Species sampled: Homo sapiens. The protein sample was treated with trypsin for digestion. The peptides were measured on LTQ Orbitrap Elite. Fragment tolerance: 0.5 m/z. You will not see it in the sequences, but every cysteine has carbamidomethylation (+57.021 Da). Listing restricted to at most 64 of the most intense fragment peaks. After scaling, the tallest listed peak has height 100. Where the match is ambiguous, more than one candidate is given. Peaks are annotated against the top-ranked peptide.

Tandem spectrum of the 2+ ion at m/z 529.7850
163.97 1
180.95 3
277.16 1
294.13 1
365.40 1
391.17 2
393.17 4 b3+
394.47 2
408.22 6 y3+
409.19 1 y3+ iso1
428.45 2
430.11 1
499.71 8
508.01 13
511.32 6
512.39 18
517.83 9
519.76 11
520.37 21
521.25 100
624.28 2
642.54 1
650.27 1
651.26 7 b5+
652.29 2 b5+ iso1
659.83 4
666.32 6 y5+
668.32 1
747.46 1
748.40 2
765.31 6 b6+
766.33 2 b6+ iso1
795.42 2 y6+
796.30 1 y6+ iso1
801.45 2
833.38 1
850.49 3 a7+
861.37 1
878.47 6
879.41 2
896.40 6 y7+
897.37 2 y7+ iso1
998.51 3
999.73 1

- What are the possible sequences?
  1) R(+6.02)TEEENLR(+6.02)	high

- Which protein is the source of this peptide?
  Cellular tumor antigen p53 (TP53, P04637), residues 283 to 290.

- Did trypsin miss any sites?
  Missed sites: 0.

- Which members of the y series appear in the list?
  y3, y5, y6 and y7.